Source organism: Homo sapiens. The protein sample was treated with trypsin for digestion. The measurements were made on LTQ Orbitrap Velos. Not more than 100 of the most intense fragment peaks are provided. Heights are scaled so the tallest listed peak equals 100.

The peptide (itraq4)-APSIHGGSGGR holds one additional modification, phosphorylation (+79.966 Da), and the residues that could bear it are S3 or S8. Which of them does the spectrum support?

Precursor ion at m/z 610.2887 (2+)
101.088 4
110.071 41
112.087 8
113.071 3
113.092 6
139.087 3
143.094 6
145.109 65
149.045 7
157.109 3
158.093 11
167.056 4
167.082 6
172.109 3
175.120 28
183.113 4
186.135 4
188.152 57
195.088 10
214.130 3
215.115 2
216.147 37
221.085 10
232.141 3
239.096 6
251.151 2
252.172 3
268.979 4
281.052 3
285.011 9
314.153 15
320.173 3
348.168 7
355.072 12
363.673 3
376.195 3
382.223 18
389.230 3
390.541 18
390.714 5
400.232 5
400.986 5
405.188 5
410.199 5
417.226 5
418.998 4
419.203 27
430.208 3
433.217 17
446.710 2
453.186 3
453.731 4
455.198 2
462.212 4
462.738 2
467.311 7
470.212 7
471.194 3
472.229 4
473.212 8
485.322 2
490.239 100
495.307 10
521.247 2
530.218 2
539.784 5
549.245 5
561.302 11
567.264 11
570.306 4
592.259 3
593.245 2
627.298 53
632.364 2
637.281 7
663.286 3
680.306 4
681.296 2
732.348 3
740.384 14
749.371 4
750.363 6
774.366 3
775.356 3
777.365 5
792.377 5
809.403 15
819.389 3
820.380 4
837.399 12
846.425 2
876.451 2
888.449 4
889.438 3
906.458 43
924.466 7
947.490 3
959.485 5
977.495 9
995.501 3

S3 fits y5+ at 433.217, y6+ at 490.239 and y7+ at 627.298; the alternative, S8, fails to. Answer: S3 ((itraq4)-APS(ph)IHGGSGGR).

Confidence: 0.99
Peak identities: 110.071 immonium H | 112.087 immonium R-NH3 | 145.109 whole tag | 157.109 y1-H2O+ | 158.093 y1-NH3+ | 175.120 y1+ | 188.152 a1+ | 195.088 internal HG | 214.130 y2-H2O+ | 215.115 y2-NH3+ | 216.147 b1+ | 232.141 y2+ | 251.151 internal IH | 314.153 y7++ | 376.195 y4+ | 382.223 b3-H3PO4+ | 417.226 b8-H3PO4++ | 433.217 y5+ | 453.731 y10-H3PO4++ | 472.229 y6-H2O+ | 473.212 y6-NH3+ | 490.239 y6+ | 495.307 b4-H3PO4+ | 561.302 precursor-H3PO4++ | 627.298 y7+ | 632.364 b5-H3PO4+ | 740.384 y8+ | 809.403 y9-H3PO4+ | 906.458 y10-H3PO4+ | 947.490 b10-H3PO4+